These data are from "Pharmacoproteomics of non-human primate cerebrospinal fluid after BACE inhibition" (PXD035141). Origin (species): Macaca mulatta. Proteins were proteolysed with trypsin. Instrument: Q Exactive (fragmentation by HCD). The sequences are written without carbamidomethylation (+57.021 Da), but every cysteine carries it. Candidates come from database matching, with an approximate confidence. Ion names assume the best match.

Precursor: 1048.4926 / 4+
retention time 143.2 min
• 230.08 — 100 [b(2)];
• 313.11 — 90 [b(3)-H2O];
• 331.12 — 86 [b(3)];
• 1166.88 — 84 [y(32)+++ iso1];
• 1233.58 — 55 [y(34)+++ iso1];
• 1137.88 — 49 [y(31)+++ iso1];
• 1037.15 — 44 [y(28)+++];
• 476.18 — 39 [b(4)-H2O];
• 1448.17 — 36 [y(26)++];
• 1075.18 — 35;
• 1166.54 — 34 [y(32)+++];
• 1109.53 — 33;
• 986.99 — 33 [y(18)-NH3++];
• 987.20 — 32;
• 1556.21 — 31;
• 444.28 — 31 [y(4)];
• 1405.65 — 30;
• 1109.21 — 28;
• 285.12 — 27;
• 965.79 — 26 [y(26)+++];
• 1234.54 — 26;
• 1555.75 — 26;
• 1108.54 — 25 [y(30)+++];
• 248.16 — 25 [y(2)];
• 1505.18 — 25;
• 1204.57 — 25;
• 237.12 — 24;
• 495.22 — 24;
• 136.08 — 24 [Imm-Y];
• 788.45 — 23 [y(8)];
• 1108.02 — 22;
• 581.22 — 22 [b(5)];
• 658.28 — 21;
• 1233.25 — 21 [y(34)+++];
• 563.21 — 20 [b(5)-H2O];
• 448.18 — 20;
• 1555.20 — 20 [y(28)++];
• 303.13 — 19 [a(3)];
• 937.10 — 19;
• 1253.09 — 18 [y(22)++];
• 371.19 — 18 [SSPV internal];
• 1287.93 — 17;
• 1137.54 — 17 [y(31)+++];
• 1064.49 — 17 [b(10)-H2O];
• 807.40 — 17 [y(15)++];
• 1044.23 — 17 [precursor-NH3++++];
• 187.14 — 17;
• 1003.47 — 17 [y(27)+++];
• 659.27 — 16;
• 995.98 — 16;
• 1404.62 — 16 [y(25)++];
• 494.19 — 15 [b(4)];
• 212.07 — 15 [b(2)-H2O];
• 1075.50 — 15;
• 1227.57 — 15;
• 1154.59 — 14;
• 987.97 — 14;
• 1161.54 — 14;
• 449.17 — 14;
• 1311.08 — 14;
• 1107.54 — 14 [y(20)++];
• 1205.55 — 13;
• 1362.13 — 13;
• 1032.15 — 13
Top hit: DNTYSLSSTLTLSSTDYQSHNVYACEVTHQGLSSPVTK 90%
Molecular formula: C178H276N48O67S
Intensity explained: 62%
Backbone bonds with an ion: 17 of 37
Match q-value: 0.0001
Measured neutral mass: 4189.941 Da
Order not fixed by the main ion series: D1-N2, T9-L10, S14-D16, Y17-Q18, S19-Y23, A24-Q30, G31-S34, P35-V36, T37-K38